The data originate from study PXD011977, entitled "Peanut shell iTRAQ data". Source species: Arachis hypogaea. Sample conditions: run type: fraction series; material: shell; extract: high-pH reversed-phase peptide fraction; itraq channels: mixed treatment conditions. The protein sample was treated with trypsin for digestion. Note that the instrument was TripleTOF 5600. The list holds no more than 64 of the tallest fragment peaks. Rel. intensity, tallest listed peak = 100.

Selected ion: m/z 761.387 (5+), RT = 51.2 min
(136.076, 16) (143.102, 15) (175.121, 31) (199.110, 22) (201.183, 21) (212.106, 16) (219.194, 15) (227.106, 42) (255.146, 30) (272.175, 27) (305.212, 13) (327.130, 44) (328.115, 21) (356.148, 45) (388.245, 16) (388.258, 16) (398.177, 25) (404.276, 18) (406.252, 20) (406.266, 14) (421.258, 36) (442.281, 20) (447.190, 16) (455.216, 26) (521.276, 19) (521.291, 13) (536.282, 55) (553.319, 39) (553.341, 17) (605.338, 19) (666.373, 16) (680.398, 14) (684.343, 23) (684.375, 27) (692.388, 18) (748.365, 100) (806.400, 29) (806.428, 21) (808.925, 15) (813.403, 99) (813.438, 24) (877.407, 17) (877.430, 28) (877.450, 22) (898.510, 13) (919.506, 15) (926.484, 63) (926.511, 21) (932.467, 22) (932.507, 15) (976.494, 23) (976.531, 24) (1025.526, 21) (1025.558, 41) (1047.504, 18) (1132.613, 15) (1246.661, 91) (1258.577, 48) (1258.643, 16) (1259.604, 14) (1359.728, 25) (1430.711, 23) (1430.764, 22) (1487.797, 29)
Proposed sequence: [+304.2054]-TDSRPSIANLAGENSVIDNLPEEVVANSYGLPR picked at isotope +1
Confidence in the match: low
Alternatives: [+304.2054]-TDSRPSIANLAGEN[+0.9840]SVIDNLPEEVVANSYGLPR - very low; [+304.2054]-TDSRPSIANLAGENSVIDN[+0.9840]LPEEVVANSYGLPR - very low
Peak annotations, assuming the first: 136.076 immonium Y; 175.121 y1; 255.146 y2-NH3; 272.175 y2; 305.212 whole tag; 406.266 b1; 442.281 y4; 455.216 int(PEEV); 521.291 b2; 605.338 y5; 806.428 y7; 808.925 b13 2+; 877.450 y8; 976.531 y9; 1132.613 b8; 1246.661 b9; 1359.728 b10; 1430.711 y13; 1430.764 b11; 1487.797 b12